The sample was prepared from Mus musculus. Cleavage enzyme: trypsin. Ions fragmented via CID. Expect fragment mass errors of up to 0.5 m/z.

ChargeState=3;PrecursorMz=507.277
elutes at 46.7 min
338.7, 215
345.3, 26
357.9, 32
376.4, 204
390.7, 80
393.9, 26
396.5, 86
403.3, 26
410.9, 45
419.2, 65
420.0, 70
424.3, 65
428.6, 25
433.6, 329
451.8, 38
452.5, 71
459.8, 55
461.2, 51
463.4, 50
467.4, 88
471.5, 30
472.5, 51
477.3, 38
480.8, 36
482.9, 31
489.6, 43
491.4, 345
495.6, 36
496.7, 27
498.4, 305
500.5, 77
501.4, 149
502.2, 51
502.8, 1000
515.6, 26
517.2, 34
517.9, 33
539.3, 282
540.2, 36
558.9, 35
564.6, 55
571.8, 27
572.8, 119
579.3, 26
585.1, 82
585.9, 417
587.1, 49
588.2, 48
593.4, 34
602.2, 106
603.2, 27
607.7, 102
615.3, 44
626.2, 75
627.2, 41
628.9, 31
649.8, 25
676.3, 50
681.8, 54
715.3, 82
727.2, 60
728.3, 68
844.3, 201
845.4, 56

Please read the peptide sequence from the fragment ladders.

With m/z 507.277 and charge 3+, the precursor has a neutral mass of 1518.809 Da.

The y series is read from the C-terminus and starts from water plus a proton (19.018):
y1 376.4: +357.4 = K(+229.16)
y2 539.3: +162.9 = Y
y3 676.3: +137.0 = H
From the final y ion to the full peptide (MH+): 843.5 = an open gap

b ions: N-terminus first, starting mass one proton (1.007):
b(n) 602.2: +601.2 = possibly W + W, after taking off the terminal +229.16
b(n) 715.3: +113.1 = L/I
b(n) 844.3: +129.0 = E
Remainder from the last b ion to MH+ minus water: 657.5 = an open gap

Together the steps give <gap 601.2>LEHYK(+229.16), with each open stretch written as its mass. L = Leu or Ile.

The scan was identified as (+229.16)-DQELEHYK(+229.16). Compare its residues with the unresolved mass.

601.2: (+229.16)-DQE, 601.291 by calculation
Its calculated mass is 1518.808 Da, and the precursor gives 1518.809.

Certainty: 99%
Peak annotations:
mz,ion
338.7,y3^2
376.4,y1
491.4,b6^2
501.4,precursor-H2O^3
539.3,y2
540.2,y2 M+1
572.8,b7^2
585.1,b3-NH3
602.2,b3
603.2,b3 M+1
676.3,y3
715.3,b4
844.3,b5
845.4,b5 M+1